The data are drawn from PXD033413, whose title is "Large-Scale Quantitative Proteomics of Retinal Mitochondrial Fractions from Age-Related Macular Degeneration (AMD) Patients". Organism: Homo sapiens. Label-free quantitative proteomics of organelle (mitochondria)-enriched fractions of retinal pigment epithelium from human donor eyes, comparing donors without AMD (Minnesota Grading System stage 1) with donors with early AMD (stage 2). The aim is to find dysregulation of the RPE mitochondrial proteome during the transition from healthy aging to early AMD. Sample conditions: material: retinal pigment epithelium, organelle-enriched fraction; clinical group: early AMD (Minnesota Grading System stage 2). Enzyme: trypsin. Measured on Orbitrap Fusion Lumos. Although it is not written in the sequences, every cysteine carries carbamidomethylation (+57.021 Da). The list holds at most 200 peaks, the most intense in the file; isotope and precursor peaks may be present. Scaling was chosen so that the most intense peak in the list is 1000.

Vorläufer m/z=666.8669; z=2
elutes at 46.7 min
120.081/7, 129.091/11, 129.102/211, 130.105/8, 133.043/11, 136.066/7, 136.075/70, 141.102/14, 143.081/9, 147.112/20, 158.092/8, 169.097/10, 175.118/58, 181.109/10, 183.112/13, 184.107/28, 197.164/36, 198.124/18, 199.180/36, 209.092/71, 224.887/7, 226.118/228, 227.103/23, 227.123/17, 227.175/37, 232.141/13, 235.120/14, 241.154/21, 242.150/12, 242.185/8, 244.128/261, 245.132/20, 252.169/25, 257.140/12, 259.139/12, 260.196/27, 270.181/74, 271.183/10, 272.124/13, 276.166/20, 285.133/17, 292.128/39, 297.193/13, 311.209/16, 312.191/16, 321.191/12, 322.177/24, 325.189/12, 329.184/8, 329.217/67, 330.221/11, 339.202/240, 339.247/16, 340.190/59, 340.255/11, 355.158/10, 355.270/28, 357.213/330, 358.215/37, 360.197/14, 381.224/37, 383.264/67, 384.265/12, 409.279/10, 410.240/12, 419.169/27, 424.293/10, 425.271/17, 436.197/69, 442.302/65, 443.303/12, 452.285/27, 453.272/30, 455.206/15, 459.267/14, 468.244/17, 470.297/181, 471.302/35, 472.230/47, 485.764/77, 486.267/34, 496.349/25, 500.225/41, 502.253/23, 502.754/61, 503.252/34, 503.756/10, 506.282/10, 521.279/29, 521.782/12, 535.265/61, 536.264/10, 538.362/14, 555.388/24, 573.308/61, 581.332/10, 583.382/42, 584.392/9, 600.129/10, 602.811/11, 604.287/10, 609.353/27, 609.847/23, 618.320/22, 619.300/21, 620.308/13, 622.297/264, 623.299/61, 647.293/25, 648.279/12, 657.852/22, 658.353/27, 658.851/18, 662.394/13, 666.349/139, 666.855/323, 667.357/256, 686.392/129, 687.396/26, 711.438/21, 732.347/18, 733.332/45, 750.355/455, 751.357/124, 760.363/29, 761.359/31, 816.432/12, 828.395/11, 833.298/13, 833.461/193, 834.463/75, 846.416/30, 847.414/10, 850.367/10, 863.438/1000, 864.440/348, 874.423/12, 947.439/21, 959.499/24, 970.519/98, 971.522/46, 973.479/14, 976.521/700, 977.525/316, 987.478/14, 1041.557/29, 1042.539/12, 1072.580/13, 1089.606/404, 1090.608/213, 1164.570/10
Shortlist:
- DKLILQSVCTR (confident, 99%)
Modifications: only the fixed ones
Calculated monoisotopic mass: 1331.7231 Da
Precursor mass error: -2.9 ppm
Share of listed intensity explained: 65%
Bond coverage: 10 of 10
Source protein: Integrin beta-8 (ITGB8, P26012)
Taxon: Homo sapiens
Order not fixed by the main ion series: none
Fragment annotation: 175.12 [y1], 276.17 [y2], 436.20 [y3], 535.27 [y4], 622.30 [y5], 750.36 [y6], 863.44 [y7], 976.52 [y8], 1089.61 [y9], 609.35 [y10++], 244.13 [b2], 357.21 [b3], 470.30 [b4], 583.38 [b5], 711.44 [b6], 158.09 [y1-NH3], 259.14 [y2-NH3], 419.17 [y3-NH3], 604.29 [y5-H2O], 732.35 [y6-H2O], 733.33 [y6-NH3], 846.42 [y7-NH3], 959.50 [y8-NH3], 1072.58 [y9-NH3], 226.12 [b2-H2O], 227.10 [b2-NH3], 339.20 [b3-H2O], 340.19 [b3-NH3], 452.29 [b4-H2O], 453.27 [b4-NH3], 329.22 [a3], 442.30 [a4], 555.39 [a5], 658.35 [prec-NH3++], 199.18 [LI-CO internal], 227.18 [LI internal], 242.15 [LQ internal], 242.19 [KL internal], 329.18 [LQS internal], 355.27 [KLI internal], 133.04 [immonium C(cam)], 227.12 [b2-H2O 13C], 245.13 [b2 13C], 330.22 [a3 13C], 358.22 [b3 13C], 443.30 [a4 13C], 471.30 [b4 13C], 536.26 [y4 13C], 623.30 [y5 13C], 658.85 [prec-NH3++ 13C], 751.36 [y6 13C], 847.41 [y7-NH3 13C], 864.44 [y7 13C], 977.53 [y8 13C], 1090.61 [y9 13C]
Probably co-isolated: AGYAHFLNVQGR, charge 2, m/z 666.84; its peaks: 232.14 [y2], 292.13 [b3], 360.20 [y3], 459.27 [y4], 500.23 [b5], 573.31 [y5], 647.29 [b6], 686.39 [y6], 833.46 [y7], 874.42 [b8], 970.52 [y8], 1041.56 [y9]